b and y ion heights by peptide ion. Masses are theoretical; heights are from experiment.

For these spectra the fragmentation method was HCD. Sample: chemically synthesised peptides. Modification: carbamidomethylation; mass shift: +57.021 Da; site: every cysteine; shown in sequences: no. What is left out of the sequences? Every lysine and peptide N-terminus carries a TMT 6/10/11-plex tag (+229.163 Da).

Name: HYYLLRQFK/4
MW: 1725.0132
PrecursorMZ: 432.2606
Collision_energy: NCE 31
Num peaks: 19
184.118 11 b(1)^2
265.650 5 b(2)^2
347.182 5 b(3)^2
359.213 1 b(6)^3
367.229 66 b(1)
376.276 18 y(1)
403.724 1 b(4)^2
404.256 6 y(4)^2
460.798 45 y(5)^2
517.340 100 y(6)^2
523.344 5 y(2)
530.292 30 b(2)
538.316 2 b(6)^2
598.871 71 y(7)^2
602.345 1 b(7)^2
651.403 6 y(3)
680.403 17 y(8)^2
693.356 8 b(3)
806.440 2 b(4)

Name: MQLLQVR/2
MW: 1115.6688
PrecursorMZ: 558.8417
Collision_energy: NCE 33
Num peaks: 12
175.119 100 y(1)
274.187 9 y(2)
361.211 40 b(1)
402.246 8 y(3)
489.269 42 b(2)
515.330 15 y(4)
602.353 75 b(3)
628.414 11 y(5)
715.437 62 b(4)
756.473 39 y(6)
843.496 80 b(5)
942.564 28 b(6)

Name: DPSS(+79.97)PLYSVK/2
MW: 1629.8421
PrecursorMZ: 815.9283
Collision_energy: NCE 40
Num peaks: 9
345.197 100 b(1)
376.276 42 y(1)
442.250 8 b(2)
475.344 16 y(2)
529.282 8 b(3)
562.376 26 y(3)
725.440 17 y(4)
838.524 3 y(5)
935.576 15 y(6)

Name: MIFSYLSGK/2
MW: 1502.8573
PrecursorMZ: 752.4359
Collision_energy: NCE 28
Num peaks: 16
361.211 88 b(1)
376.276 14 y(1)
433.297 38 y(2)
474.295 100 b(2)
520.329 64 y(3)
621.363 63 b(3)
633.413 51 y(4)
708.395 41 b(4)
796.477 43 y(5)
871.459 38 b(5)
883.509 57 y(6)
984.543 42 b(6)
1030.577 92 y(7)
1071.575 22 b(7)
1128.596 6 b(8)
1143.661 54 y(8)

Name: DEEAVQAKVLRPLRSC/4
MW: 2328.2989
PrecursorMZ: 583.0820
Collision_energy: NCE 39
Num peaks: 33
179.048 18 y(1)
266.081 11 y(2)
316.663 6 y(5)^2
345.197 22 b(1)
394.713 3 y(6)^2
422.182 3 y(3)
451.255 2 y(7)^2
474.240 33 b(2)
476.961 3 y(10)^3
500.790 3 y(8)^2
519.647 4 y(11)^3
535.266 4 y(4)
552.670 5 y(12)^3
566.670 13 b(11)^3
576.349 13 y(13)^3
603.282 79 b(3)
619.363 8 y(14)^3
632.318 50 y(5)
636.715 5 b(13)^3
662.377 17 y(15)^3
665.374 22 b(8)^2
674.319 100 b(4)
679.419 5 y(9)^2
714.937 14 y(10)^2
773.388 28 b(5)
778.966 12 y(11)^2
828.501 5 y(12)^2
849.501 2 b(11)^2
864.019 5 y(13)^2
901.446 6 b(6)
928.541 3 y(14)^2
972.484 5 b(7)
993.062 2 y(15)^2

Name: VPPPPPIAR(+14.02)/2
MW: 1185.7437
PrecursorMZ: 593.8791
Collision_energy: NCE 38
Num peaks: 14
189.135 18 y(1)
235.658 1 y(4)^2
260.172 1 y(2)
284.184 9 y(5)^2
329.239 100 b(1)
332.711 14 y(6)^2
381.237 14 y(7)^2
426.291 5 b(2)
429.763 5 y(8)^2
470.309 4 y(4)
567.361 10 y(5)
664.414 16 y(6)
761.467 9 y(7)
858.520 37 y(8)